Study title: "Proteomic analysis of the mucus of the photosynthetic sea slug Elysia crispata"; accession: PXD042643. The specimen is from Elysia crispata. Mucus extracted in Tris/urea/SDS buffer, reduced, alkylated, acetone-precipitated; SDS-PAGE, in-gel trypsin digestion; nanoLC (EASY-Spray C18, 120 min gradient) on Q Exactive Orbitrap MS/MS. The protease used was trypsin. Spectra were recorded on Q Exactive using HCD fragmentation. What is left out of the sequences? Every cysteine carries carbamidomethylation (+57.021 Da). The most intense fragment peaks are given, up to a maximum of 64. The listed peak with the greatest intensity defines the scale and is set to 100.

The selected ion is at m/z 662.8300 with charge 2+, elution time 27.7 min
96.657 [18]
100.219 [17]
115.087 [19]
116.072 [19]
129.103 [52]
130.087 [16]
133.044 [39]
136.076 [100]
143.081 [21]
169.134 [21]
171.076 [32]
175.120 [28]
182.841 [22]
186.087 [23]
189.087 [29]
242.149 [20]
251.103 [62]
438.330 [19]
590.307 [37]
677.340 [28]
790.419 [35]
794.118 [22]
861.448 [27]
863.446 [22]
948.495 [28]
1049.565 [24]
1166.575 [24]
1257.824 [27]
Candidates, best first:
1) STSTSALSGAGVMR 0.99
Modified residues: none
Calculated mass: 1323.6453 Da
Backbone bonds with an ion: 7 of 13
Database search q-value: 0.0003
From protein: Sorting nexin-2 (RRG08_044107, A0AAE0Z795)
Protein's organism: Elysia crispata
Neutral mass: 1323.645 Da
Residues whose order the peaks leave open: S1-T2, S3-T4, G9-M13
Peak assignments: 590.307 is y6+, 790.419 is y8+, 171.076 is b2-H2O+, 189.087 is b2+, 948.495 is y10+, 175.120 is y1+, 677.340 is y7+, 861.448 is y9+, 186.087 is int. GAG